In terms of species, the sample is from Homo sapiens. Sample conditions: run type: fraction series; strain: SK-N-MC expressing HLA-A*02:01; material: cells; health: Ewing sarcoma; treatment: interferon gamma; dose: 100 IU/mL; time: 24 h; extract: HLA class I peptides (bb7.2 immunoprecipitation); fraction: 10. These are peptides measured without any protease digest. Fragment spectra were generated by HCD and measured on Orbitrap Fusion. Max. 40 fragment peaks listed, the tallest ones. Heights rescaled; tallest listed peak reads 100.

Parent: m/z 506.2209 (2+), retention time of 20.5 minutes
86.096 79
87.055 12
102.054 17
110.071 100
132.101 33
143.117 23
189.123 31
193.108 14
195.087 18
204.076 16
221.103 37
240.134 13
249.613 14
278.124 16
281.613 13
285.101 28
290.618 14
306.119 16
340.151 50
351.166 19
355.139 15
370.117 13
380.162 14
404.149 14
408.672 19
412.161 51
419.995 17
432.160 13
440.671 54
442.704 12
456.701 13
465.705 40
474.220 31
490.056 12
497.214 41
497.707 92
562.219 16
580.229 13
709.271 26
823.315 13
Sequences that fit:
1) HM[Oxidation]HGTENGL (0.99)
Modified residues: oxidation on M2
Calculated monoisotopic mass: 1010.4240 Da
Error: +3.2 ppm
Matched intensity: 70%
Bonds covered: 5 of 8
Species: Homo sapiens
Measured neutral mass: 1010.427 Da
Stretches of unproven order: H1-M2, H3-T5
Ions assigned: immonium L/I at 86.10 | immonium N at 87.06 | immonium E at 102.05 | immonium H at 110.07 | y1 at 132.10 | y2 at 189.12 | internal HG at 195.09 | b2-CH4SO at 221.10 | b5-H2O 2+ at 281.61 | b2 at 285.10 | b5 2+ at 290.62 | b6 2+ at 355.14 | b3-H2O at 404.15 | b7 2+ at 412.16 | b8-NH3 2+ at 432.16 | b8 2+ at 440.67 | p-CH4SO 2+ at 474.22 | p-H2O 2+ at 497.21 | p-NH3 2+ at 497.71 | b5-H2O at 562.22 | b5 at 580.23 | b6 at 709.27 | b7 at 823.32